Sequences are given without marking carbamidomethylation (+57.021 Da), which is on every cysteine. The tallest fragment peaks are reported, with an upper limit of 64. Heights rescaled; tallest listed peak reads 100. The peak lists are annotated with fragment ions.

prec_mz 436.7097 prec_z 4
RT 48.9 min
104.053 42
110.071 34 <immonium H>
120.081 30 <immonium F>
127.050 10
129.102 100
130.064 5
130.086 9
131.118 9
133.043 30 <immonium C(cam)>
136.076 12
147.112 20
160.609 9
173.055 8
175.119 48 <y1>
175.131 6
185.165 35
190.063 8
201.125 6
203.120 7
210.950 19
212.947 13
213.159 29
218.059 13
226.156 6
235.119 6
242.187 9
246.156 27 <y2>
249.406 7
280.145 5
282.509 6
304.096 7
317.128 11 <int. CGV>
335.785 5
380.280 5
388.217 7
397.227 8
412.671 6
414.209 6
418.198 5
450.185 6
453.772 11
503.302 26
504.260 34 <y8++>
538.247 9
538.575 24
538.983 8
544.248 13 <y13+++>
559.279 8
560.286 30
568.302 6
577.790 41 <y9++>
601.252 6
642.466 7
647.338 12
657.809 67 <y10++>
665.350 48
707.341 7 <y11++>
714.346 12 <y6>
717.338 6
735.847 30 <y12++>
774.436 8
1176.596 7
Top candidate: ICGVCFHRPQNEAR - secure, 99%
Mods: only the fixed ones
Chemical formula: C72H114N26O21S2
Theoretical neutral mass: 1742.8093 Da
Intensity explained: 36%
Cleavages seen: 9 of 13

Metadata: Derived from Homo sapiens. Experimental condition: material: ejaculated spermatozoa. The protease used was trypsin. Fragmentation type: HCD.